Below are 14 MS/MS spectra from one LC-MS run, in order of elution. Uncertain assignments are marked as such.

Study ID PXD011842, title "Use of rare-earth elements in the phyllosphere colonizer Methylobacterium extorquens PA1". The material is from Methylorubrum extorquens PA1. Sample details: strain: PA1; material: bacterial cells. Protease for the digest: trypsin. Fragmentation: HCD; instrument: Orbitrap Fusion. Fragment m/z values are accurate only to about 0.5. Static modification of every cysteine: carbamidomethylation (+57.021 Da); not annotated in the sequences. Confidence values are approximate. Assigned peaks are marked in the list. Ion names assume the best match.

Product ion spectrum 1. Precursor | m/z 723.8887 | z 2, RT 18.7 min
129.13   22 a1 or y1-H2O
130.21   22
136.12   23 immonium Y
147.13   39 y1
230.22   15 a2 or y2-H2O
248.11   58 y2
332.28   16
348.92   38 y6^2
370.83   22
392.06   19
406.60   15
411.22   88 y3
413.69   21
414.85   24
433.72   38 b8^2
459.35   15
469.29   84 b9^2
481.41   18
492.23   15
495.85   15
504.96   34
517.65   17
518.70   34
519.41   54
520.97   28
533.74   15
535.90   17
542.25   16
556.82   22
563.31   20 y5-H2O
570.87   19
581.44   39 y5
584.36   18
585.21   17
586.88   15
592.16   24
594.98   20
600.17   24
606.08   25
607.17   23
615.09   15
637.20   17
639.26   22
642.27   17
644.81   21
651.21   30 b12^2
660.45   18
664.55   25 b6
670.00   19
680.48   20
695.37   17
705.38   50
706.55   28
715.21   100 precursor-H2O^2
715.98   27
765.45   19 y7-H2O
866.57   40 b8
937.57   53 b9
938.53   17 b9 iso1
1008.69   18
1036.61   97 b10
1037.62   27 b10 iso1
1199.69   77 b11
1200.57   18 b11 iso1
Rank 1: RTGHLVSDAVYTK, 99%

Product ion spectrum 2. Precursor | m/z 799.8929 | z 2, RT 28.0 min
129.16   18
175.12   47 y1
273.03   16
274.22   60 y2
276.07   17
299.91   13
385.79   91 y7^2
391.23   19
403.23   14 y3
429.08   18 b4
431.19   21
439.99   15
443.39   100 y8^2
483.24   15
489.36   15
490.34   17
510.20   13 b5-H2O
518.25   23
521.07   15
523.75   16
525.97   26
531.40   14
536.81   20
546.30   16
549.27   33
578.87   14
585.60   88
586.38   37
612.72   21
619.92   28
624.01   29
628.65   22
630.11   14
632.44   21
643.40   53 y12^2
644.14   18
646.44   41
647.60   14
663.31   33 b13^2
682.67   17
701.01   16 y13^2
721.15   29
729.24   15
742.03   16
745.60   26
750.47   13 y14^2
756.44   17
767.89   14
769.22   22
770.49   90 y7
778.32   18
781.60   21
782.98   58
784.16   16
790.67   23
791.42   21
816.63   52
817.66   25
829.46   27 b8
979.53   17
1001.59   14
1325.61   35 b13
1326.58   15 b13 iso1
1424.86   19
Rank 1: VVDDVADDGGPREVR, 99%

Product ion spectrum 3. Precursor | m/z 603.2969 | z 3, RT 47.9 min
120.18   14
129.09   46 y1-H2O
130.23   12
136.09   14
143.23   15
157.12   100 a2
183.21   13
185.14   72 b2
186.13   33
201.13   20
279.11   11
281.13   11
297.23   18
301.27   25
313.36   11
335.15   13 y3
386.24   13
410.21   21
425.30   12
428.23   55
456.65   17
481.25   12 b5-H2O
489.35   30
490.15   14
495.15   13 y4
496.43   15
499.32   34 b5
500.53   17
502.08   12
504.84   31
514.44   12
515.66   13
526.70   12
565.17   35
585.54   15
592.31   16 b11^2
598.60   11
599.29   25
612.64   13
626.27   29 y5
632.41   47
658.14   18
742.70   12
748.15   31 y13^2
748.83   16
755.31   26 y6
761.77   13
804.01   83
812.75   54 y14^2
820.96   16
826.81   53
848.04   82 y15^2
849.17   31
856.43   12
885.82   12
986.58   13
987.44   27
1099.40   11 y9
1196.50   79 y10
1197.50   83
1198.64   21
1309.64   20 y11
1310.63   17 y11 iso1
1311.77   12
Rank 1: LAEGKLPLCAEMCSTK, 99%

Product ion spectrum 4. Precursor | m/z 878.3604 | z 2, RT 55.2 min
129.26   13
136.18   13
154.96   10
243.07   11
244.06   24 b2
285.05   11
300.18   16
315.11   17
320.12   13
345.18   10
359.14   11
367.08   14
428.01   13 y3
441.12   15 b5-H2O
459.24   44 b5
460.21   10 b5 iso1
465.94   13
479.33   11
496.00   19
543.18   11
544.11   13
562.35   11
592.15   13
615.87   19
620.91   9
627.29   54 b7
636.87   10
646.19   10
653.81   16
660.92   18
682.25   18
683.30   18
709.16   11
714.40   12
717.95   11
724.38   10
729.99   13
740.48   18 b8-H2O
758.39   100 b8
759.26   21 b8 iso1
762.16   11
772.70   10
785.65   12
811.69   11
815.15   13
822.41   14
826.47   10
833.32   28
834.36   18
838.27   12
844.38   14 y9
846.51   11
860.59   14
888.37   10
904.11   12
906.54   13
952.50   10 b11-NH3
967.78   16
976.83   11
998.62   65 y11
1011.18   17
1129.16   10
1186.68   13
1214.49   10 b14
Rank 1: KDSGAPAMPGGGGMGGM[+15.9949]DF, 70%; alternatively KDSGAPAMPGGGGM[+15.9949]GGMDF, 20%

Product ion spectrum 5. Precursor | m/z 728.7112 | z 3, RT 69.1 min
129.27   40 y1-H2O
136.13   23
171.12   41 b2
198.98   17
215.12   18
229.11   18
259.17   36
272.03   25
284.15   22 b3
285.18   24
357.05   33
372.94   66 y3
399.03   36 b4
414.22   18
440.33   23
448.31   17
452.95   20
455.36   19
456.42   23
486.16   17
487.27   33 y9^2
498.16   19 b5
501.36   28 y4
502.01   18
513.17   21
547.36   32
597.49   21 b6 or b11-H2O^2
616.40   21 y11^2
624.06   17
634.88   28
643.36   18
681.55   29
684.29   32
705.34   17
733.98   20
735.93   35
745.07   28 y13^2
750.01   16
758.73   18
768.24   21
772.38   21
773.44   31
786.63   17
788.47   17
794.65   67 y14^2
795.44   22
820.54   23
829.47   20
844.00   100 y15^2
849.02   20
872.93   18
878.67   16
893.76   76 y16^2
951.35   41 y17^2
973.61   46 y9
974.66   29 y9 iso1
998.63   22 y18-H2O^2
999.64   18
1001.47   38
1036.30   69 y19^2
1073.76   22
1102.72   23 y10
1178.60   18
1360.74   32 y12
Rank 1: LGLDVVVQEEEWGTGAKPEK, 99%

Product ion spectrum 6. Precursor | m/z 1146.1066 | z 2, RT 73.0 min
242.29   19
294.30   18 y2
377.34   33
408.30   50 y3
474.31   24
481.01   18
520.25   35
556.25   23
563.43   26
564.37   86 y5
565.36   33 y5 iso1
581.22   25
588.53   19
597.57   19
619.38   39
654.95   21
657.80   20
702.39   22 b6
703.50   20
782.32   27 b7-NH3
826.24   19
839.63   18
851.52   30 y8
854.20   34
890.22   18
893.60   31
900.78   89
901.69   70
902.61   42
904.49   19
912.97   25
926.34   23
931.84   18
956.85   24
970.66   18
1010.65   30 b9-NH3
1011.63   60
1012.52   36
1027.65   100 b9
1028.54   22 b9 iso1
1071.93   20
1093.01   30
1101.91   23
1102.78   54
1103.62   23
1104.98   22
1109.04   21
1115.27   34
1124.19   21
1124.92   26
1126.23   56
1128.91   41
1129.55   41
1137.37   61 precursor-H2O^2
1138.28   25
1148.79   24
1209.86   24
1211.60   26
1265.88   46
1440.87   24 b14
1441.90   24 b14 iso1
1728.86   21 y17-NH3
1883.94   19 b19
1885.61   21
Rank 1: VLFEGRPLDGASVVATDGVNFK, 90%

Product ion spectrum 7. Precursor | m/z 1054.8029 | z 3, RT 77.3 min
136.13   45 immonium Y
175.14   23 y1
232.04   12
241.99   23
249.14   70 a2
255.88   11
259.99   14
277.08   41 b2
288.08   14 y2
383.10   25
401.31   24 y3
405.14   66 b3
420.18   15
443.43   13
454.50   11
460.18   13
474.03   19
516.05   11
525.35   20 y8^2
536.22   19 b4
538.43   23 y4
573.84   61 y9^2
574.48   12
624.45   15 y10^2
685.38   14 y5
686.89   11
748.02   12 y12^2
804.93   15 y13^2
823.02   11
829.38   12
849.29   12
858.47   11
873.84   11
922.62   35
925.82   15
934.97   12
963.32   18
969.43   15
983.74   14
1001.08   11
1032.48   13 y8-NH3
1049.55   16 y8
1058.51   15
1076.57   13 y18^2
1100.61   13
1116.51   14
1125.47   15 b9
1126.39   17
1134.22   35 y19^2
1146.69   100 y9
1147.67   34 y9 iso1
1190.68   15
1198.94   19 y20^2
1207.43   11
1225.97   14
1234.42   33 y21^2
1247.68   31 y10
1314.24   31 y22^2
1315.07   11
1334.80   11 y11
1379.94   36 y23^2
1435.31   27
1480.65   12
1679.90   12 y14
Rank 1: YLQMCAEDNMQVANCSTPSNYFHILR, 99%

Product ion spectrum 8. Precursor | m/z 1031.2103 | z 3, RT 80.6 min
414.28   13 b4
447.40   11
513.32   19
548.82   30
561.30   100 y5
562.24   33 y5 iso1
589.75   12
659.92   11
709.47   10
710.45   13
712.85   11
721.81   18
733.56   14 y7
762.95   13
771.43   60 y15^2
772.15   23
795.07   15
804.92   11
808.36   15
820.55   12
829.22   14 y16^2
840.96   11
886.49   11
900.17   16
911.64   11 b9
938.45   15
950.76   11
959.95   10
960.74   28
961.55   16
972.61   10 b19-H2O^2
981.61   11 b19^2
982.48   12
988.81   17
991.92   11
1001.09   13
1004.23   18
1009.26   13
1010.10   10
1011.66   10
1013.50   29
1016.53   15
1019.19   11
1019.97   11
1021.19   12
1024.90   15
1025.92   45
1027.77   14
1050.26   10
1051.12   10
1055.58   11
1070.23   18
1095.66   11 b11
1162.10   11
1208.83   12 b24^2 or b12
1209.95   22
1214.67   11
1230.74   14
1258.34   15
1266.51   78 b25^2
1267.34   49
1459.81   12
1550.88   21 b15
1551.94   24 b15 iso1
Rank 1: RGISLPESALALLNDPANETPKAGDPAFAR, 90%

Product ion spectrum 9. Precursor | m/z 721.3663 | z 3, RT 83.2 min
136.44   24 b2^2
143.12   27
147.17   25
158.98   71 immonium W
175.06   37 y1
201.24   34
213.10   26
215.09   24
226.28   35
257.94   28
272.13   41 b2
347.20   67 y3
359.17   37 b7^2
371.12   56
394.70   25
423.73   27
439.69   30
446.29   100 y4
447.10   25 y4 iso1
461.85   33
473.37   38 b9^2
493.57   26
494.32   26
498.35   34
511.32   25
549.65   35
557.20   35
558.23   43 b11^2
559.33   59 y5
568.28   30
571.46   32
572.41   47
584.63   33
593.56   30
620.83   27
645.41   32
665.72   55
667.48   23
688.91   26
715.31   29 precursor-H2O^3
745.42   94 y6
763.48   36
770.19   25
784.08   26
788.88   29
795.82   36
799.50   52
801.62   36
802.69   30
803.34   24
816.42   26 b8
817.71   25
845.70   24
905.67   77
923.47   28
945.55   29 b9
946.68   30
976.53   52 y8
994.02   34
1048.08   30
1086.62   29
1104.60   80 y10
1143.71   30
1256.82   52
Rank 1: DRFGSGPVELGAACWLVTAR, 99%

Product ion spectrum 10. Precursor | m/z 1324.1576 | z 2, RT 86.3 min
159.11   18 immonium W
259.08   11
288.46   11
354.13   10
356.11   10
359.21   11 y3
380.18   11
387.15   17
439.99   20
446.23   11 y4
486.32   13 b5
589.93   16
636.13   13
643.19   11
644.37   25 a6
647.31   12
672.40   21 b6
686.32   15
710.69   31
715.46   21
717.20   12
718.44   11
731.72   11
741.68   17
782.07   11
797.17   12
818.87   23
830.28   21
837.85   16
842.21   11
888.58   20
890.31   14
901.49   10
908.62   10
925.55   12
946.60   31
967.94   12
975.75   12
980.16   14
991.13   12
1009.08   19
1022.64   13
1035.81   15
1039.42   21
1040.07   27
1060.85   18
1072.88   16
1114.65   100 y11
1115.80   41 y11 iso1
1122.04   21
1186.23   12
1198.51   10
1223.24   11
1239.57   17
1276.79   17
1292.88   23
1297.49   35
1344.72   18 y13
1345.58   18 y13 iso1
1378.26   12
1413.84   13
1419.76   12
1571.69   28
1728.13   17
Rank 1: LVSGEWTATMNLTEPQAGSDLSALR, 90%

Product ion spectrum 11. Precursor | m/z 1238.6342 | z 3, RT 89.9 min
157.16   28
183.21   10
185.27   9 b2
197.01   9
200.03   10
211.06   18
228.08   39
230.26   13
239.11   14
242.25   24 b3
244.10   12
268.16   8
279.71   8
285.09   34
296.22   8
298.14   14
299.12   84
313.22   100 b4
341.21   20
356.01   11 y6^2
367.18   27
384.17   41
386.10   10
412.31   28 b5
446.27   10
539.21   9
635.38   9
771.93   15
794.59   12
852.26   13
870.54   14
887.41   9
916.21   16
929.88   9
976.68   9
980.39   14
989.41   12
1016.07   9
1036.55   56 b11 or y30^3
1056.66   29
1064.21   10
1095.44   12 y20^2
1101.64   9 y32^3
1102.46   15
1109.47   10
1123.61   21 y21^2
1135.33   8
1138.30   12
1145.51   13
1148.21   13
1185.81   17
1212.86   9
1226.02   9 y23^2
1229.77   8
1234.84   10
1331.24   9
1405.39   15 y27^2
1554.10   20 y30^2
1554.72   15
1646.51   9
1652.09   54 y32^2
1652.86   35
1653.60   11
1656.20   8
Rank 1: AIGAVPVPTVMNGGGFGPTGNDYYGNVLLATPQGPRR, 90%

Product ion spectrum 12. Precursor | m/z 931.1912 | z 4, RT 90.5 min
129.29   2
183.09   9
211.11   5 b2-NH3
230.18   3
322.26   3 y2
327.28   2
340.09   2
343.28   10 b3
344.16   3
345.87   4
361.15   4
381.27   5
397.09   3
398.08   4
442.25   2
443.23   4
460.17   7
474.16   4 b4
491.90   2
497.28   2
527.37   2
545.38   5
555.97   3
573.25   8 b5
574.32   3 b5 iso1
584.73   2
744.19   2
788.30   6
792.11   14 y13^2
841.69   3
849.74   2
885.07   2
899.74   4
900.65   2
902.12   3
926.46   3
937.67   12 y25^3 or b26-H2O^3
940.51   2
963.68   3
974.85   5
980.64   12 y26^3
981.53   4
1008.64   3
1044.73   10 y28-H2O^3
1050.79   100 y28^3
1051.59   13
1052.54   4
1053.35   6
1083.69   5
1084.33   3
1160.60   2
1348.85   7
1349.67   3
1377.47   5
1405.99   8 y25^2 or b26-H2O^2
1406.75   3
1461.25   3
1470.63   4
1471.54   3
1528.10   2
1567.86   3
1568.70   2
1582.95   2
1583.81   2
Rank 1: LNDMVPIEGGPGSSAWWDKVPSKFDNWGEAEFR, 90%

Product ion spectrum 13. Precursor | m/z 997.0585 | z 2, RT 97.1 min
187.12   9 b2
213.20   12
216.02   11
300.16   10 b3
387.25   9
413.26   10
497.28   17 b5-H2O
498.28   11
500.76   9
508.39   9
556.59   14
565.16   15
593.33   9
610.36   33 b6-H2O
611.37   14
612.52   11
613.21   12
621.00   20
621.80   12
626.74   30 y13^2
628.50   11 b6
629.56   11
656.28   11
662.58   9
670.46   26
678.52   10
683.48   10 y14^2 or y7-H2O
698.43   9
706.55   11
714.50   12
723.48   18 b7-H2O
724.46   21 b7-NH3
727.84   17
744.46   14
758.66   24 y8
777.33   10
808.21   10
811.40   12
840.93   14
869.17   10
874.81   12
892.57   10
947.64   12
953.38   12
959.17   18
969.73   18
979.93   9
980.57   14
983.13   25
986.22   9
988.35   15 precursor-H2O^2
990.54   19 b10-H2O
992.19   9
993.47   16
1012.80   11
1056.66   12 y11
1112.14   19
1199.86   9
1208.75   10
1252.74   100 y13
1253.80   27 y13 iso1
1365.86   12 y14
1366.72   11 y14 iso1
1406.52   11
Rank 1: EGINTLLPVAQVGGDLIGAR, 90%

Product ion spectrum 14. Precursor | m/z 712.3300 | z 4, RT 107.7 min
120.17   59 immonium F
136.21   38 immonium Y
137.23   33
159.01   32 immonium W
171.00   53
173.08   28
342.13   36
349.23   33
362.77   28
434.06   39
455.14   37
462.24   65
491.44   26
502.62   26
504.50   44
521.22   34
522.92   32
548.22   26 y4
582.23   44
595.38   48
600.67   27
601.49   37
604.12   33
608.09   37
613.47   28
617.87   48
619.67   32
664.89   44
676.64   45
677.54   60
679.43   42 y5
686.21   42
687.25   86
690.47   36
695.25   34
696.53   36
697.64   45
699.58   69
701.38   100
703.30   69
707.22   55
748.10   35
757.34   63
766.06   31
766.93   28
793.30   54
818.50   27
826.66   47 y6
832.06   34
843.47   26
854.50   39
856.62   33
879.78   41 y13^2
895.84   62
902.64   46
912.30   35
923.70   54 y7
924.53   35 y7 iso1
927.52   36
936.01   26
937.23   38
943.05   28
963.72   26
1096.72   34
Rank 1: ELFFMGINHICMDWEPFMLPYR, 90%